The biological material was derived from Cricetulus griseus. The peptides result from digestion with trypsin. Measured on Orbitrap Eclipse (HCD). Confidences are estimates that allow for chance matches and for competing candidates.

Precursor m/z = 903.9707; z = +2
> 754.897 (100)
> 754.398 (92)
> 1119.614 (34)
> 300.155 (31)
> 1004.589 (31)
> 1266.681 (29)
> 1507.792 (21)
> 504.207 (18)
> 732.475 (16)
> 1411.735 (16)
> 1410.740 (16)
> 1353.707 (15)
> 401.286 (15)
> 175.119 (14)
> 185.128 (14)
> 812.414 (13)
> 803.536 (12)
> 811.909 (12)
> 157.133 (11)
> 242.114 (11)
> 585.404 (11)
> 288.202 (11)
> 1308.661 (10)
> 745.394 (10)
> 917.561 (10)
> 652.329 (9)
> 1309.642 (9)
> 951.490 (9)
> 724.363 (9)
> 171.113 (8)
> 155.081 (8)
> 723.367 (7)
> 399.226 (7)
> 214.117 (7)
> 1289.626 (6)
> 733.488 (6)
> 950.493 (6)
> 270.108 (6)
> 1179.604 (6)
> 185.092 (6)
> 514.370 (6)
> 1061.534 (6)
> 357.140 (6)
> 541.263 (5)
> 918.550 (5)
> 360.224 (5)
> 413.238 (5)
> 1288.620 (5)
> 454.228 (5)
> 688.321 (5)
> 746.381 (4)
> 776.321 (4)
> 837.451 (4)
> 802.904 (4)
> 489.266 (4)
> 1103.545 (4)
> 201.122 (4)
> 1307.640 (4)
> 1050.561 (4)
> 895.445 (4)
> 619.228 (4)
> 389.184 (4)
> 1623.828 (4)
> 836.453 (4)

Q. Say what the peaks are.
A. 175.119 (y1 +R) | 288.202 (y2 +L) | 401.286 (y3 +L) | 514.370 (y4 +L) | 585.404 (y5 +A) | 732.475 (y6 +F) | 917.561 (y8 +NA) | 1004.589 (y9 +S) | 1119.614 (y10 +D) | 1266.681 (y11 +F) | 1353.707 (y12 +S) | 1410.740 (y13 +G) | 1507.792 (y14 +P) | 754.398 (y14++) | 811.909 (y15++ +D) | 185.128 (b2 +LA) | 300.155 (b3 +D) | 454.228 (b5 +PG) | 541.263 (b6 +S) | 688.321 (b7 +F) | 745.394 (y14-H2O++) | 802.904 (y15-H2O++) | 157.133 (a2) | 155.081 (int(PG)) | 242.114 (int(PGS)) | 270.108 (int(DPG)) | 357.140 (int(DPGS)) | 389.184 (int(PGSF)) | 504.207 (int(PGSFD)) | 754.897 (y14++ isotope) | 812.414 (y15++ isotope) | 1411.735 (y13 isotope)

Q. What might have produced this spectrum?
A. LADPGSFDSNAFALLLR
Certainty: 99%
Further peaks fit a co-eluting peptide: VAEVLFDAADANAIEEVNLAYENVK, 3+, precursor 903.12. Ions: 171.113 (b2) | 360.224 (y3) | 399.226 (b4) | 489.266 (y4) | 652.329 (y5) | 723.367 (y6) | 836.453 (y7) | 950.493 (y8) | 1307.640 (y11)